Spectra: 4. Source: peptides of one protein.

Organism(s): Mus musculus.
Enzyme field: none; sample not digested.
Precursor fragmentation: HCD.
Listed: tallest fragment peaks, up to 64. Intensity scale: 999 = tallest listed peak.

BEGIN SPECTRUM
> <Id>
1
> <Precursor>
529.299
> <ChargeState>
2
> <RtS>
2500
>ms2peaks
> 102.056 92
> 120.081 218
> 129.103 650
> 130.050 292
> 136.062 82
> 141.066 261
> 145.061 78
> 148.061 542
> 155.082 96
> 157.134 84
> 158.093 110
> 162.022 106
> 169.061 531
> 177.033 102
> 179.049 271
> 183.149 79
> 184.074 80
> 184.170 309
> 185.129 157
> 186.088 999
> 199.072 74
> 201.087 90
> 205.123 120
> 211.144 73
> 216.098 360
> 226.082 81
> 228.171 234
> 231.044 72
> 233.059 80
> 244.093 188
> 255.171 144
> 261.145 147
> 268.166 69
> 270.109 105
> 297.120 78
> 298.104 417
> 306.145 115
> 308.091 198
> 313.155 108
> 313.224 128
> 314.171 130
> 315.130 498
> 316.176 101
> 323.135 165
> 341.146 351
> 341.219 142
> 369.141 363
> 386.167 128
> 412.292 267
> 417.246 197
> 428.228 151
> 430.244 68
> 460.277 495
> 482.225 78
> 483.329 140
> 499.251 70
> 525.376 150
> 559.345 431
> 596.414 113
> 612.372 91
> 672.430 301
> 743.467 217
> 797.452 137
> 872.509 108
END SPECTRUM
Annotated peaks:
148.06 → y1 +E
261.15 → y2 +L
460.28 → y4 +KA
559.35 → y5 +V
672.43 → y6 +L
743.47 → y7 +A
872.51 → y8 +E
186.09 → b2 +AN
315.13 → b3 +E
386.17 → b4 +A
499.25 → b5 +L
797.45 → b8 +VKA
130.05 → y1-H2O
314.17 → y3-H2O
169.06 → b2-NH3
297.12 → b3-H2O
298.10 → b3-NH3
369.14 → b4-NH3
482.23 → b5-NH3
158.09 → a2
157.13 → internal AL-CO
185.13 → internal AL
201.09 → internal EA
216.10 → internal NE-CO
226.08 → internal NE-H2O
228.17 → internal VK
244.09 → internal NE
313.22 → internal KAL
412.29 → internal ALVK
102.06 → imm(E)
ID: ANEALVKALE, 99%

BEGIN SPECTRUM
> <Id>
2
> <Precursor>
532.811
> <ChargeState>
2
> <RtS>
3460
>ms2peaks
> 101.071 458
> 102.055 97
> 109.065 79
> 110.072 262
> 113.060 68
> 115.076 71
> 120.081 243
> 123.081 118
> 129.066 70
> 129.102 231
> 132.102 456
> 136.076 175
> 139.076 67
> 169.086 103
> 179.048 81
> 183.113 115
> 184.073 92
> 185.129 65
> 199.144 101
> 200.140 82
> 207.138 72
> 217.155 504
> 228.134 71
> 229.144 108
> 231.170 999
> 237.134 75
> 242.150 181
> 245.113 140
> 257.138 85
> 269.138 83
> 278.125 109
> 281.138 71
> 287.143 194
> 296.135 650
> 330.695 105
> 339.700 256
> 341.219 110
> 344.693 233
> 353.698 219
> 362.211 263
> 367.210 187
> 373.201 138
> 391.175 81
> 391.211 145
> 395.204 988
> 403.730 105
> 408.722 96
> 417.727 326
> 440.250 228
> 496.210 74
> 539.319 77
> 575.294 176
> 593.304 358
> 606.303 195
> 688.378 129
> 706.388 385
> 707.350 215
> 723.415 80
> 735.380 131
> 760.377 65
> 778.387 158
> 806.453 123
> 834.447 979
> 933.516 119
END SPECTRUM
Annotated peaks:
132.10 → y1 +L
231.17 → y2 +V
296.14 → b3 +ASH
395.20 → b4 +V
593.30 → b6 +PT
706.39 → b7 +L
353.70 → b7++
834.45 → b8 +Q
417.73 → b8++
933.52 → b9 +V
341.22 → y3-H2O
278.13 → b3-H2O
575.29 → b6-H2O
688.38 → b7-H2O
344.69 → b7-H2O++
408.72 → b8-H2O++
367.21 → a4
806.45 → a8
200.14 → internal QV-CO
228.13 → internal QV
237.13 → internal HV
242.15 → internal LQ
440.25 → internal PTLQ
539.32 → internal PTLQV
101.07 → imm(Q)
110.07 → imm(H)
ID: ASHVPTLQVL, 99%

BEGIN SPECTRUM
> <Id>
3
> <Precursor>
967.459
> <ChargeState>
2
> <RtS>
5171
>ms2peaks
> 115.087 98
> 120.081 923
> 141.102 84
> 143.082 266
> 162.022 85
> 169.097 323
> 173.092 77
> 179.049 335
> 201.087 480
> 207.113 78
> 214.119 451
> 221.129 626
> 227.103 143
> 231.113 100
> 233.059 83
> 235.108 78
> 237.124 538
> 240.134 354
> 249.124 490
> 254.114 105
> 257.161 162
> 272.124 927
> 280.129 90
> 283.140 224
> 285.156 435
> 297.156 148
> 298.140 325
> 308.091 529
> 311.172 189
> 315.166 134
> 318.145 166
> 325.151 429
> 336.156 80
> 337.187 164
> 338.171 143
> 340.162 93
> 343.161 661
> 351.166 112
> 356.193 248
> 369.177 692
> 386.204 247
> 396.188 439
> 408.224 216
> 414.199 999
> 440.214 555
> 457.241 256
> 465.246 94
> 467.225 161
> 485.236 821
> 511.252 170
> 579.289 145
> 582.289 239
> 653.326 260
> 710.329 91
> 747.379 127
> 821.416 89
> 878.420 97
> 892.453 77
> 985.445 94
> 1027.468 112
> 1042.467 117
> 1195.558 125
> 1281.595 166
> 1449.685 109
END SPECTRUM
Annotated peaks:
237.12 → y2 +FA
338.17 → y3 +T
985.45 → y9
1042.47 → y10 +G
1281.60 → y13 +PAA
201.09 → b2 +AE
272.12 → b3 +A
343.16 → b4 +A
414.20 → b5 +A
485.24 → b6 +A
582.29 → b7 +P
653.33 → b8 +A
821.42 → b10 +PA
892.45 → b11 +A
1449.69 → b17
254.11 → b3-H2O
325.15 → b4-H2O
396.19 → b5-H2O
467.23 → b6-H2O
173.09 → a2
315.17 → a4
386.20 → a5
457.24 → a6
115.09 → internal AA-CO
141.10 → internal AP-CO
143.08 → internal AA
169.10 → internal AP
207.11 → internal SF-CO
214.12 → internal AAA
221.13 → internal FT-CO
231.11 → internal FT-H2O
235.11 → internal SF
240.13 → internal AAP
249.12 → internal FT
283.14 → internal PGQ
285.16 → internal AAAA
297.16 → internal PAAG
311.17 → internal AAAP
318.15 → internal SFT-H2O
336.16 → internal SFT
337.19 → internal APAP
340.16 → internal GPGQ
408.22 → internal PAPAA
465.25 → internal PAPAAG
120.08 → imm(F)
ID: AEAAAAPAPAAGPGQMSFTFA, 99%

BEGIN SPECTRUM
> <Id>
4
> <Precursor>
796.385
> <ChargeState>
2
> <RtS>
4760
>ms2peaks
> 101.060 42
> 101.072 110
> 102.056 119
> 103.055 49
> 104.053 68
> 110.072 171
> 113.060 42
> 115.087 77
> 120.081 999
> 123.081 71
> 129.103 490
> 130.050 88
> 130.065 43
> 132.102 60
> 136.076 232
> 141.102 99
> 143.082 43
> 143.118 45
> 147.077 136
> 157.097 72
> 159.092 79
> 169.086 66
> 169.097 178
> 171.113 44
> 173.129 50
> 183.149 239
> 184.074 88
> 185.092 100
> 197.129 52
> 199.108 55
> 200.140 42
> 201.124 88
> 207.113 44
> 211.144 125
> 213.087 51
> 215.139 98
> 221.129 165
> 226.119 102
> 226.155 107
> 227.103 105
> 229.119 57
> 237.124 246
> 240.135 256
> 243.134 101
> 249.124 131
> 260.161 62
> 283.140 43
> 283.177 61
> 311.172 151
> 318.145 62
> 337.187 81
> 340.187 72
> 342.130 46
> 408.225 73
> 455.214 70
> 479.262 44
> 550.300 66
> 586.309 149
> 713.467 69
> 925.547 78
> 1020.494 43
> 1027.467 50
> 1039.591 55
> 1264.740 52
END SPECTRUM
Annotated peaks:
237.12 → y2 +FA
143.08 → b2 +AA
240.14 → b3 +P
311.17 → b4 +A
408.23 → b5 +P
479.26 → b6 +A
550.30 → b7 +A
1020.49 → b12
115.09 → a2
283.18 → a4
226.12 → internal AGP
283.14 → internal PGQ
337.19 → internal APAP
101.07 → imm(Q)
104.05 → imm(M)
120.08 → imm(F)
ID: AAPAPAAGPGQMSFTFA, 99%

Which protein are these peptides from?
ATP synthase F(1) complex subunit delta, mitochondrial (Atp5f1d, Q9D3D9).

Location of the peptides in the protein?
AEAAAAPAPAAGPGQMSFTFA (23-43), AAPAPAAGPGQMSFTFA (27-43), ASHVPTLQVL (71-80), ANEALVKALE (159-168).

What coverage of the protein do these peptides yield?
Residue count: 41 covered of 168 total (24%).